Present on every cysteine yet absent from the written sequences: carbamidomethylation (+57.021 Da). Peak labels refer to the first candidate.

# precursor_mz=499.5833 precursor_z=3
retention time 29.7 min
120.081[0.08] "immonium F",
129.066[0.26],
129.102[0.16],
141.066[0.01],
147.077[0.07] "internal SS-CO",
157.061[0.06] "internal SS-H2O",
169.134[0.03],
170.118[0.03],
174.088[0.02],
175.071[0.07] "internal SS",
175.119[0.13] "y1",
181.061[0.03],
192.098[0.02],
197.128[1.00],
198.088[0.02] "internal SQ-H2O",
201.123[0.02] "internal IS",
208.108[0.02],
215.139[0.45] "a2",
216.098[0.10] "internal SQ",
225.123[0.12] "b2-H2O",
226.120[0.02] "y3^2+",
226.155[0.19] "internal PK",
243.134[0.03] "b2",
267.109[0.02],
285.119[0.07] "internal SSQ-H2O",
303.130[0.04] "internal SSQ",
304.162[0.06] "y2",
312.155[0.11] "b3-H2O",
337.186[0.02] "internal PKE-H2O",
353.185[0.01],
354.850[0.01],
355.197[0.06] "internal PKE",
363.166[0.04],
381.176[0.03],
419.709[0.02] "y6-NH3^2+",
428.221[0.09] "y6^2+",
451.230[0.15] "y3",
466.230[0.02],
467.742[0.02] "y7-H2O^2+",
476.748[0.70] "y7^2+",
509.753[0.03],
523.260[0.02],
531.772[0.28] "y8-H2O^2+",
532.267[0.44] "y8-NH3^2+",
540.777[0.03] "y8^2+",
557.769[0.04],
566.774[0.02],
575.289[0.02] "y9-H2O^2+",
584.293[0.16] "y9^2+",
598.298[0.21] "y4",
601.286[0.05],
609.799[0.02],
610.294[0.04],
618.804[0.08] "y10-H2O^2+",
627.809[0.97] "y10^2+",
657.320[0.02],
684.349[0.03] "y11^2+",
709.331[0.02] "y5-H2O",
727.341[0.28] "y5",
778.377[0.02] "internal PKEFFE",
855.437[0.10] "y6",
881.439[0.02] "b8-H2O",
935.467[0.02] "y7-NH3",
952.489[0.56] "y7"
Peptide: EISSQPKEFFER - 99%
Mods: none
Monoisotopic mass: 1495.7307 Da
Intensity explained: 75%
Precursor neutral mass: 1495.728 Da
Stretches of unproven order: none

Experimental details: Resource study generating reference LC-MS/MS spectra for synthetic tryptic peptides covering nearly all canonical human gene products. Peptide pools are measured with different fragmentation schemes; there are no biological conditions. Conditions of this sample: run type: standard. Fragmentation used: HCD. The peptides are synthetic standards.